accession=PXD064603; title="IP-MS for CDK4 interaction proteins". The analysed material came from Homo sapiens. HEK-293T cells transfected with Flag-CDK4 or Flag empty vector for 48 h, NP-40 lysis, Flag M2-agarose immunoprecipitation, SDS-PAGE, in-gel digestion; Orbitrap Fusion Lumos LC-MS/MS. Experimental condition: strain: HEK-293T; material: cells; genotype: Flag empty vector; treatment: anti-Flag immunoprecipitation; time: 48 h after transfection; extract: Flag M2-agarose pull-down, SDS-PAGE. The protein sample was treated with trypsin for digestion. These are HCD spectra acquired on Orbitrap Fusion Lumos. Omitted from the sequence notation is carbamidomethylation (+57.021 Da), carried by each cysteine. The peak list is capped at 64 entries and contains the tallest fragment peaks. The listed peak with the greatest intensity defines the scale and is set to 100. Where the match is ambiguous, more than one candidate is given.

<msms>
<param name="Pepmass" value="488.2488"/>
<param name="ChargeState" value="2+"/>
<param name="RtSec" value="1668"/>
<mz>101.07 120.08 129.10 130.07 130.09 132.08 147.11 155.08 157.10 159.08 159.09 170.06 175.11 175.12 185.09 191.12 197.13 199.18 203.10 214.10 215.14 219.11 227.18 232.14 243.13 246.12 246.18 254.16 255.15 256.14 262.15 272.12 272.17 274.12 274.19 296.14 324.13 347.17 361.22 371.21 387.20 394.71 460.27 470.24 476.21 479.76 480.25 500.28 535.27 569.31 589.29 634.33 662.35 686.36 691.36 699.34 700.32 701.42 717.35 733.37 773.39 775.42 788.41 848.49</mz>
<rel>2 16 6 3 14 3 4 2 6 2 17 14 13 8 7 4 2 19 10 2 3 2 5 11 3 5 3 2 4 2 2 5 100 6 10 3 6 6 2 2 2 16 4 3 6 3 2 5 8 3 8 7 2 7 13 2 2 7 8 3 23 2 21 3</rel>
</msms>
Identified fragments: 175.12 -> y(1)+ +R, 272.17 -> y(2)+ +P, 387.20 -> y(3)+ +D, 500.28 -> y(4)+ +L, 686.36 -> y(5)+ +W, 773.39 -> y(6)+ +S, 203.10 -> b(2)+ +TT, 476.21 -> b(4)+ +SW, 589.29 -> b(5)+ +L, 254.16 -> y(2)-H2O+, 255.15 -> y(2)-NH3+, 185.09 -> b(2)-H2O+, 272.12 -> b(3)-H2O+, 175.11 -> a(2)+, 246.12 -> int. SW-CO, 274.12 -> int. SW, 159.09 -> W immonium
Rank 1: TTSWLDPR 0.98
Modified residues: none
Molecular formula: C43H66N12O14
Mass error: +0.9 ppm
Precursor neutral mass: 974.483 Da